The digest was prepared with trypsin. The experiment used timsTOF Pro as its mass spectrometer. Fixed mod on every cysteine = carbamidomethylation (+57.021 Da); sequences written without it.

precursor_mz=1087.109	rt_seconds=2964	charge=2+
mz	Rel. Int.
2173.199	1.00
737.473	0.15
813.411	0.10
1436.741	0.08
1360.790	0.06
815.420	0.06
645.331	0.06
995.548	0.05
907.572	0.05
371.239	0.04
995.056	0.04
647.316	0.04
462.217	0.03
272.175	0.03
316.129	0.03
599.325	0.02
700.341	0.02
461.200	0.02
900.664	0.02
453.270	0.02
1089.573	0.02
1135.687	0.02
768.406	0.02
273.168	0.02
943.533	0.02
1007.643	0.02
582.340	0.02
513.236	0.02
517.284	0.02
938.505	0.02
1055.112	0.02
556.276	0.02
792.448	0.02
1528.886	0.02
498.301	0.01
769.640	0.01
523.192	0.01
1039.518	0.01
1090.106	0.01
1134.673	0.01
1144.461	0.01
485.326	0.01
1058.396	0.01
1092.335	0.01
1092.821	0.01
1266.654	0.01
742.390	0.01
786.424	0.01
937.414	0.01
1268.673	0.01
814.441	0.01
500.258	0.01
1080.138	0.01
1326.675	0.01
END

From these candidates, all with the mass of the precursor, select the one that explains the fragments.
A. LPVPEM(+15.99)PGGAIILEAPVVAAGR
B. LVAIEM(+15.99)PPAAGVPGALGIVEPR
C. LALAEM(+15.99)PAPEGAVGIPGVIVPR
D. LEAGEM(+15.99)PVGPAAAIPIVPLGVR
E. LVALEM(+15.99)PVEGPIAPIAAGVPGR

C, that is, LALAEM(+15.99)PAPEGAVGIPGVIVPR. Count the b and y ions that match: 0 for A, 2 for B, 15 for C, 0 for D and 0 for E.

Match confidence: confident, 99%
Explained peaks: 272.175 -> y2, 371.239 -> y3, 498.301 -> b5, 645.331 -> b6, 737.473 -> y7, 742.390 -> b7, 813.411 -> b8, 907.572 -> y9, 938.505 -> y19^2, 995.056 -> y20^2, 1039.518 -> b10, 1055.112 -> p-CH4SO^2, 1266.654 -> b13, 1360.790 -> y14, 1436.741 -> b15, 1528.886 -> y16